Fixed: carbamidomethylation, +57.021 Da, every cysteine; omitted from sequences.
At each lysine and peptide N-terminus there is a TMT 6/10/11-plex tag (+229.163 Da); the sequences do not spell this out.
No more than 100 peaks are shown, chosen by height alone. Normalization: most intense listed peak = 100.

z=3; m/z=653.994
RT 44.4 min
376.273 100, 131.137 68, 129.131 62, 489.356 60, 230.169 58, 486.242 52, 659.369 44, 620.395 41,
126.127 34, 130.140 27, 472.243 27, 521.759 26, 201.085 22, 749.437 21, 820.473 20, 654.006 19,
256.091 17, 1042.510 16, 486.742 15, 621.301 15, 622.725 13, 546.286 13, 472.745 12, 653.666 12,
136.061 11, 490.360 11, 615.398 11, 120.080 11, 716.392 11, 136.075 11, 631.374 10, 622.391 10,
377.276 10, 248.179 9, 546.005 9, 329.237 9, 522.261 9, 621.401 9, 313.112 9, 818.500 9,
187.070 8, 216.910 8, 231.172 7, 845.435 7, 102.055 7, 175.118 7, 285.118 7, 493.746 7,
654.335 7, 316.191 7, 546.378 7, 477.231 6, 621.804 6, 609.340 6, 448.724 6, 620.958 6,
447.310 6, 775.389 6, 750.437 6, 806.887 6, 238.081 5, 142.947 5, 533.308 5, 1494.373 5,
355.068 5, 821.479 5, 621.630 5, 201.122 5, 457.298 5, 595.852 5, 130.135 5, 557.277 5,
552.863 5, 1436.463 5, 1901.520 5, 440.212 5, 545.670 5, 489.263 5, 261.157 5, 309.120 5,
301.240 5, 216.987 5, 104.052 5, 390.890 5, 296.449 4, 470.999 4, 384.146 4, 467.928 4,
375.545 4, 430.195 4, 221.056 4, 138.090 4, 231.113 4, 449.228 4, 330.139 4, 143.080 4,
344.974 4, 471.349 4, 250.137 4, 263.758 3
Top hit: VCGIGES[Phospho]GAAEMLK
Estimated probability: 99%
Could also be: n/a
Modifications: phosphorylation on S7; Calculated monoisotopic mass: 1958.9612 Da; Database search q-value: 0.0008; Protein match: Putative competence-damage inducible protein (cinA, Q97D94); Location: 183-196; Neutral mass: 1958.960 Da; Order not fixed by the main ion series: S7-A9
Assignments: y1 376.273 | tag reporter 131.137 | tag reporter 129.131 | y2 489.356 | intact tag 230.169 | b4 659.369 | y3 620.395 | tag reporter 126.127 | tag reporter 130.140 | y4 749.437 | y5 820.473 | b9-98 1042.510 | b3 546.286 | y2 iso1 490.360 | b5 716.392 | a4 631.374 | y1 iso1 377.276 | b1 329.237 | y3 iso1 621.401 | intact tag iso1 231.172 | b6 845.435 | immonium E 102.055 | y4 iso1 750.437 | y5 iso1 821.479 | tag reporter 130.135 | b2 489.263 | a1 301.240 | immonium M 104.052 | y2-18 471.349

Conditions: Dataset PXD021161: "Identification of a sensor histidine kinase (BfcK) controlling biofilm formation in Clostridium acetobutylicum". The sample derives from Clostridium acetobutylicum. Experimental condition: medium: P2 fermentation medium. The peptides result from digestion with trypsin. Setup: Q Exactive, HCD.